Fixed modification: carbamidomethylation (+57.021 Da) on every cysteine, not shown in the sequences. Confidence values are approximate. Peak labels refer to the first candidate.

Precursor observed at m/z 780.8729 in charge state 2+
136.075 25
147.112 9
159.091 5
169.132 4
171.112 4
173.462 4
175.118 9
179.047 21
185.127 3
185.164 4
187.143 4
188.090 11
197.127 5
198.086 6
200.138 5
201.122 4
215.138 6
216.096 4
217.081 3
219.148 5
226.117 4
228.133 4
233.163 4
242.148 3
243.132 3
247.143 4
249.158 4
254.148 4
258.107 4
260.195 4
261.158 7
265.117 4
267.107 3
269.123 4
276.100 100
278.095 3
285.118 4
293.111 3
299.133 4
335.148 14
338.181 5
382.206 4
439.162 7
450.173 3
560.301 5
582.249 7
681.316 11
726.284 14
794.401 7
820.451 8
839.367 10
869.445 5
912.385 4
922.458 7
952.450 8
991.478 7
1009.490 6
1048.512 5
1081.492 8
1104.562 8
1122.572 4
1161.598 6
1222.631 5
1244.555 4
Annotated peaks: y1 +C (179.047), y2 +P (276.100), y3 +Y (439.162), b2 +TV (201.122), b3 +H (338.181), b5 +ED (582.249), b6 +V (681.316), b7 +L (794.401), b8 +Q (922.458), b9 +S (1009.490), b10 +L (1122.572), b9-18 (991.478), b10-18 (1104.562), QS-18 internal (198.086), QS internal (216.096), LQ internal (242.148), HE internal (267.107), imm(Y) (136.075)
Ranked matches:
- TVHEDVLQSLYPC [0.99]
Modifications: only the fixed ones
Elemental formula: C68H105N17O23S
Monoisotopic mass: 1559.7290 Da
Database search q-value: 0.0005
Residues the ladder does not order: T1-V2, E4-D5

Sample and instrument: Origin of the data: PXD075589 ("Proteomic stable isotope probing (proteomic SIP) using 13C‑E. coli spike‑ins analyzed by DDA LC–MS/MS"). Conditions of this sample: organism: mouse gut microbiome with Escherichia coli spike-in; material: feces peptides spiked with E. coli peptides; treatment: 13C-labeled E. coli peptide spike-in; dose: 50 atom% 13C. Proteolysis: trypsin. Run on Orbitrap Fusion, fragmented with HCD.